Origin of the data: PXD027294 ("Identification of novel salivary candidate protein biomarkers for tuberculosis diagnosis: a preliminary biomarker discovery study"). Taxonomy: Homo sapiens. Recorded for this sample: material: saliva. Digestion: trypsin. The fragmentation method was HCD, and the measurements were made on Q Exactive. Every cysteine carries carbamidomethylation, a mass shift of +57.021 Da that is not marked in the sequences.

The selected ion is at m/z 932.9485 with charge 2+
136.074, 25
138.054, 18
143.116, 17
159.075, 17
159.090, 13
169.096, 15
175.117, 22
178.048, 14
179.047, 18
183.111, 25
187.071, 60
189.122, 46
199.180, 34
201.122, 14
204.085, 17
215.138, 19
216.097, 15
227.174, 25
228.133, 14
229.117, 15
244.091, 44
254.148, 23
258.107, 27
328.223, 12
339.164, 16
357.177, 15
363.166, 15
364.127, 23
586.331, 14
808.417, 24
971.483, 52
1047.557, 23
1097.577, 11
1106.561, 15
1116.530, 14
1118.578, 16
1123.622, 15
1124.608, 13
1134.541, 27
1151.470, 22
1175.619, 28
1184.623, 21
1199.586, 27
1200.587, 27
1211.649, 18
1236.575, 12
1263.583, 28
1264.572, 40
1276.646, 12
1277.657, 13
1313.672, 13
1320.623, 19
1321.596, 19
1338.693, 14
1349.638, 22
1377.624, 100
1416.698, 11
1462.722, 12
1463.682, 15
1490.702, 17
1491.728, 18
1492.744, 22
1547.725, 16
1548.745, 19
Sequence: ILTVEDHYYEGGIGEAV, confident
Formula: C84H125N19O29 | Calculated mass: 1863.8891 Da | Intensity explained: 41% | Cleavages seen: 11 of 16 | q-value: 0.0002 | Source protein: Transketolase (TKT, P29401) | Species: Homo sapiens | Neutral mass: 1863.882 Da | Residues whose order the peaks leave open: V4-H7, A16-V17
Explained peaks: {"189.122": "y2+", "227.174": "b2+", "328.223": "b3+", "808.417": "b7+", "971.483": "b8+", "1134.541": "b9+", "1263.583": "b10+", "1320.623": "b11+", "1377.624": "b12+", "1490.702": "b13+", "1547.725": "b14+", "357.177": "y4-H2O+", "1116.530": "b9-H2O+", "199.180": "a2+", "1349.638": "a12+", "1462.722": "a13+", "228.133": "int. GGI", "244.091": "int. EGG", "258.107": "int. GEA", "136.074": "imm. Y"}